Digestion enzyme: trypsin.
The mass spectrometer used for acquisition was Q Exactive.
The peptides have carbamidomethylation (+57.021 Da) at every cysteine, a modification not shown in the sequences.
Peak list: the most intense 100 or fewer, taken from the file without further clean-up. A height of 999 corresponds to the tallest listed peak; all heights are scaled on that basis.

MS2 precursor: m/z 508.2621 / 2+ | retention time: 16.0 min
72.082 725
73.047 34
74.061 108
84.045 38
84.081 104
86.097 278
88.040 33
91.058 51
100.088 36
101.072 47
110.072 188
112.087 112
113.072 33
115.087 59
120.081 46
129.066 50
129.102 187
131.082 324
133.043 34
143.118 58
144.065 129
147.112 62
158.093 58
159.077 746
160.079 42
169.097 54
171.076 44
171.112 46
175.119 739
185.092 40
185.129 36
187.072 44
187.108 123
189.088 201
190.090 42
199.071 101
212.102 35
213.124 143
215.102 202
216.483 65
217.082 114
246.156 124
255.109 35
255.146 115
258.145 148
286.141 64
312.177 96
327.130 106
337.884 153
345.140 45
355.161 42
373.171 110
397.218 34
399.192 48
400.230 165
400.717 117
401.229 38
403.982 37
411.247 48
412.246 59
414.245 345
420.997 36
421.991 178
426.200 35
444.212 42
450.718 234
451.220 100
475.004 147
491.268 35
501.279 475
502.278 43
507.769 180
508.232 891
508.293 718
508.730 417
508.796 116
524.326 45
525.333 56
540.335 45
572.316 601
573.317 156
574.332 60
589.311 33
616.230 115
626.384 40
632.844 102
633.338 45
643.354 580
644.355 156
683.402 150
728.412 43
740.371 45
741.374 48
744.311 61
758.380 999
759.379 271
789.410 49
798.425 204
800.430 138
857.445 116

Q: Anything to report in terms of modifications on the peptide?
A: None.

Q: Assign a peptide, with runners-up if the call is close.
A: SAVDAASPAAR [very high]

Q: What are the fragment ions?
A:
72.082 imm. V
88.040 imm. D
112.087 imm. R-NH3
131.082 a2
143.118 int AV-CO
158.093 y1-NH3
159.077 b2
160.079 b2 iso1
169.097 int PA
171.112 int AV
175.119 y1
185.092 int SP
187.072 int DA
187.108 int VD-CO
215.102 int VD
246.156 y2
258.145 b3
286.141 int AVD
345.140 int DAAS
355.161 b4-H2O
373.171 b4
397.218 y4-NH3
414.245 y4
426.200 b5-H2O
444.212 b5
501.279 y5
502.278 y5 iso1
572.316 y6
573.317 y6 iso1
643.354 y7
644.355 y7 iso1
740.371 y8-H2O
758.380 y8
759.379 y8 iso1
857.445 y9

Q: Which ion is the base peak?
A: The peak at m/z 758.380 comes from y8, that is, the last 8 residues (DAASPAAR), charge 1+.

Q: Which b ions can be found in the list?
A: b2, b3, b4 and b5.

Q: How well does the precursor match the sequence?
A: Calculated m/z 508.2620 implies an error of +0.2 ppm.

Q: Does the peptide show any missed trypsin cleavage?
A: The peptide contains none.